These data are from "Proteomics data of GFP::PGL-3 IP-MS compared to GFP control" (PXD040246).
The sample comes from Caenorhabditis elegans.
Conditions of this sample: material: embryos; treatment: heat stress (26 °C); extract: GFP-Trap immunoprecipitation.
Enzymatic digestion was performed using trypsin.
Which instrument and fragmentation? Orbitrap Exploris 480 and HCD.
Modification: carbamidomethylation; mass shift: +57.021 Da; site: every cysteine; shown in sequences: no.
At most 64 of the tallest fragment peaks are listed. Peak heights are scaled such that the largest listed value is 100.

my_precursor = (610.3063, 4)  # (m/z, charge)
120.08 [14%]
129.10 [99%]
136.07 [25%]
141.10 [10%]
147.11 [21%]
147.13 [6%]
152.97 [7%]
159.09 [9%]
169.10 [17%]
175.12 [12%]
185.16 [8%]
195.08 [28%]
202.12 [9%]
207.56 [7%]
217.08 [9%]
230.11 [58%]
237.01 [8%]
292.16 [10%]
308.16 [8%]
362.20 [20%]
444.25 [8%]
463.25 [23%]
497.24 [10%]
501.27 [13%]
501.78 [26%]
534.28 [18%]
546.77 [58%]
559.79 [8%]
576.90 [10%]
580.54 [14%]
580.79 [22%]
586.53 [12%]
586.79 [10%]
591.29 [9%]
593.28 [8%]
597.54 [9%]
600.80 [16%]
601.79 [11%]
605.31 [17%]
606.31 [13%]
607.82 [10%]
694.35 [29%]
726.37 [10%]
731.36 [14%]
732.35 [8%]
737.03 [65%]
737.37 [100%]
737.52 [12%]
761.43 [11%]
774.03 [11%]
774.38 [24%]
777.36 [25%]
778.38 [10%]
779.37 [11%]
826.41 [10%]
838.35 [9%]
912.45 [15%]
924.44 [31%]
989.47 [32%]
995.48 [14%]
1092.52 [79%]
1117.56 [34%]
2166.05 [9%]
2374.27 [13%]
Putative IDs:
* TQQTRPQNTYKPAFGDAATGSAK (prob. 98%)
Chemical formula: C104H164N32O36
Monoisotopic mass: 2437.1986 Da
Precursor mass error: -1.0 ppm
Explained intensity: 60%
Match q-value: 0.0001
Protein match: J domain-containing protein (dnj-25, A0A486WXP9)
Protein positions: 629-651
Order not shown by the fragments: T1-Q2, T4-R5, P6-K11, G15-D16, G20-A22
Ion assignments: y1 (147.11), y4 (362.20), y5 (463.25), y6 (534.28), y7 (605.31), y9 (777.36), y10 (924.44), y11 (995.48), y12 (1092.52), y12^2 (546.77), y18^2 (912.45), y20^3 (694.35), y21^3 (737.03), b2 (230.11), b5^2 (308.16), y1-H2O (129.10), a2 (202.12), internal PA-CO (141.10), internal PA (169.10), internal YK (292.16), imm F (120.08), imm Y (136.07), y21^3 iso1 (737.37)